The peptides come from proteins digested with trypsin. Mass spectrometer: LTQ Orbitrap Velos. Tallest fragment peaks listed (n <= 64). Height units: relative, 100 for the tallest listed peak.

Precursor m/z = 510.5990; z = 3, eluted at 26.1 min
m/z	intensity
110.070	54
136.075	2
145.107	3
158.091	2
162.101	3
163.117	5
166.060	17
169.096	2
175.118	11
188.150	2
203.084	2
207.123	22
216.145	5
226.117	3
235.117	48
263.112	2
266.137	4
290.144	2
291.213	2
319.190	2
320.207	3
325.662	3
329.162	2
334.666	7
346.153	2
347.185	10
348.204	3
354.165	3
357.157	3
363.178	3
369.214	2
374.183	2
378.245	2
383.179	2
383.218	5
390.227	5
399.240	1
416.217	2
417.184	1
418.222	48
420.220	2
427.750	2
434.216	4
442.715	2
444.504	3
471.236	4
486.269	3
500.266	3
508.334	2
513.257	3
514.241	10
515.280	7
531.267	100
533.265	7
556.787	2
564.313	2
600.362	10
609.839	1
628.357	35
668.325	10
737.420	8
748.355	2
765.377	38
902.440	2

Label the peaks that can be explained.
175.118 = y1; 363.178 = y3; 434.216 = y4; 531.267 = y5; 266.137 = y5++; 668.325 = y6; 334.666 = y6++; 765.377 = y7; 902.440 = y8; 556.787 = y10++; 216.145 = b1; 347.185 = b2; 418.222 = b3; 628.357 = b5; 500.266 = b8++; 158.091 = y1-NH3; 346.153 = y3-NH3; 417.184 = y4-NH3; 514.241 = y5-NH3; 748.355 = y7-NH3; 188.150 = a1; 319.190 = a2; 390.227 = a3; 600.362 = a5; 169.096 = int. AP; 203.084 = int. MA; 207.123 = int. HP-CO; 226.117 = int. PAG; 235.117 = int. HP; 348.204 = int. PLH; 357.157 = int. PAGM; 110.070 = Imm-H; 145.107 = whole tag

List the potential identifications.
1. [iTRAQ4plex]-AMAPLHPHPAGMR [99%]

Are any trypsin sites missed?
It has none.

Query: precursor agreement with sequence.
The calculated m/z equals 510.6032; accordingly, the error equals -8.2 ppm.